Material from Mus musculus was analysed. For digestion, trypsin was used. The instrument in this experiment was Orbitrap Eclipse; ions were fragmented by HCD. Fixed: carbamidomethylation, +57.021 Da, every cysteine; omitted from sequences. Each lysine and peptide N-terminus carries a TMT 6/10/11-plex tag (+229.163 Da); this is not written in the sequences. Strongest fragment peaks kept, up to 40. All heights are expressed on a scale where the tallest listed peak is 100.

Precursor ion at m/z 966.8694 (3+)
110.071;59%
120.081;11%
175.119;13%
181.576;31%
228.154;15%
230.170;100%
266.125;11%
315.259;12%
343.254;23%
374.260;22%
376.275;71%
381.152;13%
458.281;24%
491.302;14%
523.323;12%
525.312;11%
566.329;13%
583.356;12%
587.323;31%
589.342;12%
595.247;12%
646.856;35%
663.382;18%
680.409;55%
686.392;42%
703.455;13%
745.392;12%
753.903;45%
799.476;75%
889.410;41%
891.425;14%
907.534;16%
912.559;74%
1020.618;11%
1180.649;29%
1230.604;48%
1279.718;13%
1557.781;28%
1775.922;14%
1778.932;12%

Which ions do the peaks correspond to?
175.12 y1 +R, 583.36 y5, 680.41 y6 +P, 907.53 y8 +NL, 1020.62 y9 +I, 1180.65 y10 +C, 1279.72 y11 +V, 343.25 b1 +I, 458.28 b2 +D, 587.32 b3 +E, 686.39 b4 +V, 799.48 b5 +L, 912.56 b6 +L, 525.31 b7^2 +H, 589.34 b8^2 +Q, 646.86 b9^2 +D, 753.90 b11^2 +VD, 566.33 y5-NH3, 663.38 y6-NH3, 745.39 b11-NH3^2, 315.26 a1, 266.13 int. HQ, 381.15 int. HQD, 110.07 Imm-H, 230.17 whole tag

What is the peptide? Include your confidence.
* IDEVLLHQDVDLVCINLPPPLTR | 0.99

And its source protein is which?
Glucose-fructose oxidoreductase domain-containing protein 1 (Gfod1, Q3UHD2), residues 55 to 77.